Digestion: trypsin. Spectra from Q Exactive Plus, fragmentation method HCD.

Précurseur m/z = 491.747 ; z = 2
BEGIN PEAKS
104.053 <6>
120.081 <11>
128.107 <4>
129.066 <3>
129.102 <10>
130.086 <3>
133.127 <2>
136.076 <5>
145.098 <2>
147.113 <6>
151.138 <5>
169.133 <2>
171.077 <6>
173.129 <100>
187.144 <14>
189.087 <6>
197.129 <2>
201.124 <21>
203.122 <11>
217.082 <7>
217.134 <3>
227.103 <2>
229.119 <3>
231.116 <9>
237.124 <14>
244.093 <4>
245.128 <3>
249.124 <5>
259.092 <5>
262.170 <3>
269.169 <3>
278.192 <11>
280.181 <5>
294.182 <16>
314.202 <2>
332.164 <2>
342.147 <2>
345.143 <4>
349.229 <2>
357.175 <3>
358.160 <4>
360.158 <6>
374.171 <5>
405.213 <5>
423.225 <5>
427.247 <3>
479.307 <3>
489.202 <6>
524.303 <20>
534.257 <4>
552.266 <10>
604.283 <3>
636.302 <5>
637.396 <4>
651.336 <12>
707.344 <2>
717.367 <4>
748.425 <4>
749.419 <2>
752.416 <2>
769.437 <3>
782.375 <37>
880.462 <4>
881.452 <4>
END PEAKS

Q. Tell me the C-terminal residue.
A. Lysine, K.

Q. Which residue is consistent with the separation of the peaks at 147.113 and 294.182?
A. That is a gap of 147.069, so it matches phenylalanine (F) (residue mass 147.068).

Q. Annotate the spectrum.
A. 147.113 [y1 +K], 294.182 [y2 +F], 423.225 [y3 +E], 552.266 [y4 +E], 651.336 [y5 +V], 782.375 [y6 +M], 881.452 [y7 +V], 201.124 [b2 +TV], 332.164 [b3 +M], 129.102 [y1-H2O], 130.086 [y1-NH3], 405.213 [y3-H2O], 534.257 [y4-H2O], 173.129 [a2], 203.122 [int VM-CO], 229.119 [int VE], 231.116 [int VM], 259.092 [int EE], 342.147 [int MVE-H2O], 358.160 [int VEE], 360.158 [int MVE], 489.202 [int MVEE], 104.053 [M immonium], 120.081 [F immonium]

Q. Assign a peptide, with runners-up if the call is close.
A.
- TVMVEEFK (99%)

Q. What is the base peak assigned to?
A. m/z 173.129 is due to a2, that is, the first 2 residues (TV), charge 1+, minus CO.

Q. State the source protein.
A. Poly(A) polymerase gamma (PAPOLG, Q9BWT3), residues 334 to 341.